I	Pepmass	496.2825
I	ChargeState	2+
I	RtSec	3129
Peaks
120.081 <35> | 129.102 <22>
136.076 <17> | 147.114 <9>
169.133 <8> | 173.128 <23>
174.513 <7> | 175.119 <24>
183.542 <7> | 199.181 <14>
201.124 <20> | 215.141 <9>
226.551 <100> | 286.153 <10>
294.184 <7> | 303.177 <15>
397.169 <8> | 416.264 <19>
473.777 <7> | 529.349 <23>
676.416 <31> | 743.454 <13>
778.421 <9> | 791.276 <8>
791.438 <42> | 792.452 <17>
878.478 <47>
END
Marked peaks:
- 175.12: y(1) +R
- 303.18: y(2) +Q
- 416.26: y(3) +I
- 529.35: y(4) +I
- 676.42: y(5) +F
- 791.44: y(6) +D
- 878.48: y(7) +S
- 201.12: b(2) +LS
- 286.15: y(2)-NH3
- 173.13: a(2)
- 120.08: F immonium
Call: LSDFIIQR
Est. probability: 99%
Runners-up: -
Error: +0.6 ppm
Precursor neutral mass: 990.550 Da
Order taken from the database: none

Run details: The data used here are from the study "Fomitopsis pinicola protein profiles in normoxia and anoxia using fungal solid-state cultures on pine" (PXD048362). Material from Fomitopsis pinicola was analysed. Digestion enzyme: trypsin. Acquired on Orbitrap Exploris 480.